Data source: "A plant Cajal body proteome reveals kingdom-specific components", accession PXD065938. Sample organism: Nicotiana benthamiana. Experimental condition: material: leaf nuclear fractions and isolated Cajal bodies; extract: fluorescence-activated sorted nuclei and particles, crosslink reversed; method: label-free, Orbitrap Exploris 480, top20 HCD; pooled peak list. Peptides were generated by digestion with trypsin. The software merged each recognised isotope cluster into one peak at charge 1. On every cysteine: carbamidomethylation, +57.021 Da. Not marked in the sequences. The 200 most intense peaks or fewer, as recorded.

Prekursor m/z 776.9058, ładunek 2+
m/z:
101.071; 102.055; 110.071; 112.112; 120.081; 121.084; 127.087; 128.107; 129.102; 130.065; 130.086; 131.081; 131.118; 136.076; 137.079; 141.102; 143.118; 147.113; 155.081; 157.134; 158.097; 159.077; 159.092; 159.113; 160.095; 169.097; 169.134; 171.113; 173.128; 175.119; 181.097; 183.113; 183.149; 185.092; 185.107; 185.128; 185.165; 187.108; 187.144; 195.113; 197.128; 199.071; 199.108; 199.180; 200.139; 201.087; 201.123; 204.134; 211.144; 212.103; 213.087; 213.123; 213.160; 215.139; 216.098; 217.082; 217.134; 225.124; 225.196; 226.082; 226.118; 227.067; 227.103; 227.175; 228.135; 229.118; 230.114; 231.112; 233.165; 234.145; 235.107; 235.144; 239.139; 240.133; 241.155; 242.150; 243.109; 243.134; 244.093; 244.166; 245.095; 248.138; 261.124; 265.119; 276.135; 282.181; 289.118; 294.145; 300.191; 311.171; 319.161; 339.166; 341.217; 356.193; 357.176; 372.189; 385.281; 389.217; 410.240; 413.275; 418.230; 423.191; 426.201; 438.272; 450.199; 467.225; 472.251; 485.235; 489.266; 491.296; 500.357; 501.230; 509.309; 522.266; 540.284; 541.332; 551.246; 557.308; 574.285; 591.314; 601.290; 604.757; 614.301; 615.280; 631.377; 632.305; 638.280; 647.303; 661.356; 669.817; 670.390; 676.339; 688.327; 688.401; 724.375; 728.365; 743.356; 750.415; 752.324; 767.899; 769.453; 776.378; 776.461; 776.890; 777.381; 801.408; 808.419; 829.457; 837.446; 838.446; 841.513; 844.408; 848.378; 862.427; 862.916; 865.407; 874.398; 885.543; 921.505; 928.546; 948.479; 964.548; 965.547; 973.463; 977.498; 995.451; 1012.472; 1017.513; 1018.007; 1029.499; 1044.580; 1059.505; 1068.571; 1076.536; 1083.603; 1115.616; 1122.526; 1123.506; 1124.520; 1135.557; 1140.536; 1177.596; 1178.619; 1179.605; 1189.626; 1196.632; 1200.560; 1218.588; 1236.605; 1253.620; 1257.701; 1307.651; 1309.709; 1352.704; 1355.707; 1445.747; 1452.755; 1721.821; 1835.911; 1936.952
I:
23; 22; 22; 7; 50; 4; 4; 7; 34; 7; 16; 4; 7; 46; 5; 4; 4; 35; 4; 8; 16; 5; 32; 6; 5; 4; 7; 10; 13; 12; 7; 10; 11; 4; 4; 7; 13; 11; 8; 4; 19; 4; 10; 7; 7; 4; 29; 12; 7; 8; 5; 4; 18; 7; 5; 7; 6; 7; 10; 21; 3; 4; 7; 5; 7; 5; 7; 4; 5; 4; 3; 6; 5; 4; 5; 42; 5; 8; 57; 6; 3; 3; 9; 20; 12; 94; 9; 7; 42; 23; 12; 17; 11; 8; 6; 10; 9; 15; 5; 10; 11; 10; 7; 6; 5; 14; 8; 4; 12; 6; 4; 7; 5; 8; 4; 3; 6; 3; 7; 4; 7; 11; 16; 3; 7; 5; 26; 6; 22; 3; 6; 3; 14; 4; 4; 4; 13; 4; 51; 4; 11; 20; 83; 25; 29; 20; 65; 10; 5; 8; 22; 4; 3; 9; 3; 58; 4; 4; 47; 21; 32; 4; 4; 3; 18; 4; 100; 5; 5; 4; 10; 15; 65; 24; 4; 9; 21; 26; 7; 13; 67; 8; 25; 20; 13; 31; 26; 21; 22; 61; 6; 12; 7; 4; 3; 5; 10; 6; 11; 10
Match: no peptide assigned
Observed mass: 1551.797 Da